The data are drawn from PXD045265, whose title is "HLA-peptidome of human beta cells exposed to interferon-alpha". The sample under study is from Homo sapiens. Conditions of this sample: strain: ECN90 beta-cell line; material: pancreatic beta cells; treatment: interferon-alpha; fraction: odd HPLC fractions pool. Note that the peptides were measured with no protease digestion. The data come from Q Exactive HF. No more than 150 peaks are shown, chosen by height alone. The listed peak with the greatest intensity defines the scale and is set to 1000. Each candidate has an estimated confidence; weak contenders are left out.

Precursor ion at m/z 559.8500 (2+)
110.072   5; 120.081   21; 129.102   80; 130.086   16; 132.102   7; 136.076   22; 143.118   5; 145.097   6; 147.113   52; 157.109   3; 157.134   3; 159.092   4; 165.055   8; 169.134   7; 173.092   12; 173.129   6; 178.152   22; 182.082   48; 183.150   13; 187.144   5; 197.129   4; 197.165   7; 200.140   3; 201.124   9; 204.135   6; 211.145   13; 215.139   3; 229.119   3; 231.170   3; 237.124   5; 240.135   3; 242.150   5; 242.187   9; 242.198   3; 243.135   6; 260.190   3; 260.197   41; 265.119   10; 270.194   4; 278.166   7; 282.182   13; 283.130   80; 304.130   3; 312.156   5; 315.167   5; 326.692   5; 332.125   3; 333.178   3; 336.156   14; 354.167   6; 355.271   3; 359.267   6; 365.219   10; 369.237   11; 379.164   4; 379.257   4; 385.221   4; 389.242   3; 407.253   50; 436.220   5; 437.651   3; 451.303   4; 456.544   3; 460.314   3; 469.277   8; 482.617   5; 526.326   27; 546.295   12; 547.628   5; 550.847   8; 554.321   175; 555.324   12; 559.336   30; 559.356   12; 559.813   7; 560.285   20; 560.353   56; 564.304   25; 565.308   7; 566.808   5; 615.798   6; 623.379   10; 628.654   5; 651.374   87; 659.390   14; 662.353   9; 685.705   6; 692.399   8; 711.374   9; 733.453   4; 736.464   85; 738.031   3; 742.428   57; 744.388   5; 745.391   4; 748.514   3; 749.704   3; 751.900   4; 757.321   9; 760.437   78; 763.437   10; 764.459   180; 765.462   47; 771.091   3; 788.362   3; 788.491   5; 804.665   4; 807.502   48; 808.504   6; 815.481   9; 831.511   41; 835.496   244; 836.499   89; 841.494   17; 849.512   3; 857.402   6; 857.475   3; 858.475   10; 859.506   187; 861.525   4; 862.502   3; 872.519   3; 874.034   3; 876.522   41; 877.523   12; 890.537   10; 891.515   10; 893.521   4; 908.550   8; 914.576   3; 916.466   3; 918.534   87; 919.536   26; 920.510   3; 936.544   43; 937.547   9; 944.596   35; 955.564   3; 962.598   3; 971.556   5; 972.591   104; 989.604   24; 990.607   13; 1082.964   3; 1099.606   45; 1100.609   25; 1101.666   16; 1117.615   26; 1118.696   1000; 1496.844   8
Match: RIFELTVIK, probability 99%
Mods: none; Theoretical neutral mass: 1117.6859 Da; Explained intensity: 44%; Backbone bonds with an ion: 6 of 8; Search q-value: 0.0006; Protein: CUGBP Elav-like family member 3 (CELF3, Q5SZQ8); Protein positions: 32-40; Protein's organism: Homo sapiens; Observed mass: 1117.685 Da
Labelled peaks: immonium F = 120.081, y1-H2O = 129.102, y1-NH3 = 130.086, y1 = 147.113, y2-H2O = 242.187, a2 = 242.198, y2 = 260.197, b2 = 270.194, y3 = 359.267, y4 = 460.314, precursor-H2O(2+) = 550.847, b5 = 659.390, b6-H2O = 742.428, b6 = 760.437, a7 = 831.511, b7-H2O = 841.494, y7 = 849.512, b7 = 859.506, a8 = 944.596, b8-NH3 = 955.564, y8 = 962.598, b8 = 972.591, precursor = 1118.696
Likely interfering peptide: RIHFPLATY, charge 2, m/z 559.31; its peaks: y1 = 182.082, y2 = 283.130, y3 = 354.167, b3 = 407.253, b4 = 554.321, y5 = 564.304, b5 = 651.374, y6 = 711.374, b6 = 764.459, b7 = 835.496, b8 = 936.544